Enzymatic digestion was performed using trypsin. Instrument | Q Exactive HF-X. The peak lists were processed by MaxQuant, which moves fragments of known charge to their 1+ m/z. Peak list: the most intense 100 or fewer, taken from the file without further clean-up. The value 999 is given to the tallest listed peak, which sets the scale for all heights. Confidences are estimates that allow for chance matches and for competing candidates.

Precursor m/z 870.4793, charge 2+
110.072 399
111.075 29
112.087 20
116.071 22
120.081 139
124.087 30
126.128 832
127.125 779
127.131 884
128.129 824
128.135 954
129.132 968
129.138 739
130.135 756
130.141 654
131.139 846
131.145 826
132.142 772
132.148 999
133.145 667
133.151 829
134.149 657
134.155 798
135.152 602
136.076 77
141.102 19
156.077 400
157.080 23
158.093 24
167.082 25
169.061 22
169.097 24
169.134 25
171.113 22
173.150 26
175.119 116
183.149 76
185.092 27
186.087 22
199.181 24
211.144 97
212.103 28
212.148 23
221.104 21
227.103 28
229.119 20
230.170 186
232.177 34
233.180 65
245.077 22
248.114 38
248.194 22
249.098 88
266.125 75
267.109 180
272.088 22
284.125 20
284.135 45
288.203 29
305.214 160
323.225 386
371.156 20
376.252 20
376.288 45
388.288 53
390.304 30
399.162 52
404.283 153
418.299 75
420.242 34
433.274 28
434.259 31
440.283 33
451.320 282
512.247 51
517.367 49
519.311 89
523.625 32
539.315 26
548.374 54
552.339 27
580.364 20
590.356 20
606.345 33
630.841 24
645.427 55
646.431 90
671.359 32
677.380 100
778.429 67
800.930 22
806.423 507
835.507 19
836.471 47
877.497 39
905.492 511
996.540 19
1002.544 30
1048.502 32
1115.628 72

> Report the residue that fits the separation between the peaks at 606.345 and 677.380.
Observed difference: 71.035. Matching residue: alanine (A). Residue mass: 71.037.

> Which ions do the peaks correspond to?
156.077 y1
284.135 y2
399.162 y3
512.247 y4
404.283 b1
519.311 b2
606.345 b3
677.380 b4
806.423 b5
905.492 b6
1002.544 b7
1115.628 b8
266.125 y2-H2O
267.109 y2-NH3
376.288 a1
778.429 a5
877.497 a6
183.149 internal PL-CO
211.144 internal PL
229.119 internal Q(deam)V
552.339 internal PLILD
110.072 imm. H
305.214 tag ion
126.128 tag reporter
127.125 tag reporter
127.131 tag reporter
128.129 tag reporter
128.135 tag reporter
129.132 tag reporter
129.138 tag reporter
130.135 tag reporter
130.141 tag reporter
131.139 tag reporter
131.145 tag reporter
132.142 tag reporter
132.148 tag reporter
133.145 tag reporter
133.151 tag reporter
134.149 tag reporter
134.155 tag reporter
135.152 tag reporter
111.075 imm. H iso1
157.080 y1 iso1
212.148 internal PL iso1

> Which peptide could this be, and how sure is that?
(tmtpro)-VDSAQ(deam)VPLILDQH, 99%

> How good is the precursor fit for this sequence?
The error is +0.8 ppm, given a calculated m/z of 870.4786.

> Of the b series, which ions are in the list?
b1, b2, b3, b4, b5, b6, b7 and b8.

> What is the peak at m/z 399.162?
The signal at m/z 399.162 is annotated y3: the last 3 residues (DQH), charge 1+.

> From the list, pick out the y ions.
y1, y2, y3 and y4.